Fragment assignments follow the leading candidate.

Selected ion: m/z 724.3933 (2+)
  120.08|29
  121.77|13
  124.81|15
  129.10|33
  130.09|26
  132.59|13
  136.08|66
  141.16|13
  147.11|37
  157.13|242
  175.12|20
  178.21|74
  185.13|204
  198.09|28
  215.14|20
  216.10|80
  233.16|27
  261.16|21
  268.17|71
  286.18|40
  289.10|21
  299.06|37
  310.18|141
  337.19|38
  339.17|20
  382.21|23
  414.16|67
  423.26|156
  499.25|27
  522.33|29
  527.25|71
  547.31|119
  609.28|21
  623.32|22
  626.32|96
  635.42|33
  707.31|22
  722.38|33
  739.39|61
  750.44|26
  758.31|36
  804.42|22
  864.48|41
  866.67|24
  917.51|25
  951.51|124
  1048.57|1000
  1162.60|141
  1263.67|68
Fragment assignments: y1 147.11 | y2 310.18 | y3 423.26 | y4 522.33 | y5 635.42 | y6 750.44 | y7 864.48 | y8 951.51 | y9 1048.57 | y10 1162.60 | y11 1263.67 | b2 185.13 | b3 286.18 | y1-18 129.10 | y1-17 130.09 | b3-18 268.17 | b4-18 382.21 | a2 157.13 | internal TN-18 198.09 | internal LT 215.14 | internal TN 216.10 | internal PSND 414.16 | internal PSNDL 527.25 | internal PSNDLV 626.32 | immonium Y 136.08
Possible peptides:
1. ALTNPSNDLVLYK (prob. 99%)
Mods: none; Matched intensity: 79%; Backbone bonds with an ion: 11 of 12; Source protein: Vesicle-associated membrane protein/synaptobrevin-binding protein isoform X1 (LOC113494037, A0A7E5VI16); Precursor neutral mass: 1446.772 Da; Peptide ends: one end was not made by the enzyme

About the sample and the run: Organisms in this study: Spodoptera frugiperda and Trichoplusia ni. Protease for the digest: trypsin. Peaks come from MaxQuant's processed lists, in which most multiply charged fragments are given as 1+.